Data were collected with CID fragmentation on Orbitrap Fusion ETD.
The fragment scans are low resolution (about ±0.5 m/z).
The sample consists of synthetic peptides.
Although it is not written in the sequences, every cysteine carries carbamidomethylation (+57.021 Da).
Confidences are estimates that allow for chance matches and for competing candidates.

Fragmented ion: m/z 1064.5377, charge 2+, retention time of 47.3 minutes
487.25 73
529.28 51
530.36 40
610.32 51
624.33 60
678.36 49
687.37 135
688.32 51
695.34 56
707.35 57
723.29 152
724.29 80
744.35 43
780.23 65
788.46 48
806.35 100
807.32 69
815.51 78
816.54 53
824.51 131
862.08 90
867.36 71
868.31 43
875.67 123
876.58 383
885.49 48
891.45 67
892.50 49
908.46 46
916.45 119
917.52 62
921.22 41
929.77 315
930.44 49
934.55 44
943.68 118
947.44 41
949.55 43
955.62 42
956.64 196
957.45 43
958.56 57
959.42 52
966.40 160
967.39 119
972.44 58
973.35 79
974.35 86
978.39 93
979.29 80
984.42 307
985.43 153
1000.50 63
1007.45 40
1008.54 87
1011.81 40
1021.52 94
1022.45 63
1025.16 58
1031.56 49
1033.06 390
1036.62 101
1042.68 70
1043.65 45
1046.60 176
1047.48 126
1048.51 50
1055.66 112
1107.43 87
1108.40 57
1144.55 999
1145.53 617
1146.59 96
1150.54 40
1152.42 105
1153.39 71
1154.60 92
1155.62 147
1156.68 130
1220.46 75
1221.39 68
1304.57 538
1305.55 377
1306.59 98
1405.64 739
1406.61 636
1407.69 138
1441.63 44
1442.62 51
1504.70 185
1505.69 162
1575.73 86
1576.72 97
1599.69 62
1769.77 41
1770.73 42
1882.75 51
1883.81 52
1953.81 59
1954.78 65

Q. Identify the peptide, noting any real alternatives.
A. LEYFAVTCPMTQSLQIAR (confident, 99%)

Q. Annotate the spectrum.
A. 487.25 is y4+, 624.33 is b5+, 687.37 is y6+, 688.32 is y6+ isotope, 695.34 is a6+, 723.29 is b6+, 724.29 is b6+ isotope, 788.46 is y14++, 806.35 is b7-H2O+, 815.51 is y7+, 824.51 is b7+, 862.08 is y15++, 916.45 is y8+, 917.52 is y8+ isotope, 943.68 is y16++, 966.40 is b8-H2O+, 967.39 is b8-H2O+ isotope, 984.42 is b8+, 985.43 is b8+ isotope, 1047.48 is y9+, 1048.51 is y9+ isotope, 1055.66 is precursor-H2O++, 1144.55 is y10+, 1145.53 is y10+ isotope, 1304.57 is y11+, 1305.55 is y11+ isotope, 1405.64 is y12+, 1406.61 is y12+ isotope, 1441.63 is b12+, 1504.70 is y13+, 1505.69 is y13+ isotope, 1575.73 is y14+, 1576.72 is y14+ isotope, 1769.77 is b15+, 1770.73 is b15+ isotope, 1882.75 is b16+, 1883.81 is b16+ isotope, 1953.81 is b17+, 1954.78 is b17+ isotope

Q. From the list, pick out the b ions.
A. b5, b6, b7, b8, b12, b15, b16 and b17.

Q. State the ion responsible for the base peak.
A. Peak at m/z 1144.55, assigned y10+: the last 10 residues (PMTQSLQIAR), charge 1+.

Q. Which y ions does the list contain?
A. y4, y6, y7, y8, y9, y10, y11, y12, y13, y14, y15 and y16.